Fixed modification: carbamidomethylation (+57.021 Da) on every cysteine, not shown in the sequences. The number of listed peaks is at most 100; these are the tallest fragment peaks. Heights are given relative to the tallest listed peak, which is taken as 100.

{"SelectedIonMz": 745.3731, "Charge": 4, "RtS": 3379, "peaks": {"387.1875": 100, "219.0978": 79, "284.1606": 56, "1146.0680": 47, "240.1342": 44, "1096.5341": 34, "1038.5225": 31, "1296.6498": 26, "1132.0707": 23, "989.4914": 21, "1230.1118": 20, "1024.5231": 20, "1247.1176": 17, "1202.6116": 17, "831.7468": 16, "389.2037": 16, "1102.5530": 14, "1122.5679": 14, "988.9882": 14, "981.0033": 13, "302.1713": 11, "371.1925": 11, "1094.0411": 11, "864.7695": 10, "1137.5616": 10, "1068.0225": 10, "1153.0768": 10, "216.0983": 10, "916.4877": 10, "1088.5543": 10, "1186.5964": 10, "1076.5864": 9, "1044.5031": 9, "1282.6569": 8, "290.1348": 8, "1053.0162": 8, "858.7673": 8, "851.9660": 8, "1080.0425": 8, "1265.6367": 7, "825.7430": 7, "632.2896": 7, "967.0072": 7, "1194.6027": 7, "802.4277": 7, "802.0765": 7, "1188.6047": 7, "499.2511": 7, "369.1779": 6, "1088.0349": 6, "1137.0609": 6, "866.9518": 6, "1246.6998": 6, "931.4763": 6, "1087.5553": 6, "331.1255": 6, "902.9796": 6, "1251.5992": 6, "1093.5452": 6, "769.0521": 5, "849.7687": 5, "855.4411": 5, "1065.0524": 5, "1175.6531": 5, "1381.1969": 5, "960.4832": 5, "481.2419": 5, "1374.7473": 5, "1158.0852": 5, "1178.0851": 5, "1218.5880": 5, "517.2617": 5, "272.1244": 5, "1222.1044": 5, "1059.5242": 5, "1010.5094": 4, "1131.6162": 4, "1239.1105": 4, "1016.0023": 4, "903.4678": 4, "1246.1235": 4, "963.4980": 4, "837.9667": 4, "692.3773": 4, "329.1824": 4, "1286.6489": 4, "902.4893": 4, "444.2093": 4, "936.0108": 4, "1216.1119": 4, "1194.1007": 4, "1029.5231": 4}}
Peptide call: TSLSQDEESQLQAVLDRHGLLDGVPAAE
How sure: 0.90
Other candidates: none
Modified residues: none | Formula: C125H204N36O48 | Monoisotopic mass: 2977.4629 Da | Mass error: +0.1 ppm | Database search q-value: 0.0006 | From protein: Sll1106 protein (sll1106, P74720) | Position in protein: 144-171 | Taxon: Synechocystis sp. | Observed mass: 2977.463 Da
Ion assignments:
- 387.1875: y4
- 219.0978: y2
- 284.1606: b3-H2O
- 240.1342: int(PAA)
- 1296.6498: b24²⁺
- 1247.1176: b23²⁺
- 831.7468: b23³⁺
- 389.2037: b4
- 302.1713: b3
- 371.1925: b4-H2O
- 864.7695: b24³⁺
- 290.1348: y3
- 632.2896: b6
- 499.2511: b5-H2O
- 369.1779: y4-H2O
- 331.1255: int(SQD)
- 517.2617: b5
- 272.1244: y3-H2O
- 329.1824: int(LSQ)
- 444.2093: int(LSQD)

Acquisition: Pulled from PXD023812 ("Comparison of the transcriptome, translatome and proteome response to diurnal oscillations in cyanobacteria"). Source organism: Synechocystis sp. PCC 6803 substr. GT-I. Conditions of this sample: strain: PCC 6803 substrain GT-I; material: cells; medium: BG-11; setting: turbidostat photobioreactor, artificial day-night light regime, 7% CO2. Peptides were produced with trypsin as the protease. Setup: Q Exactive HF, HCD.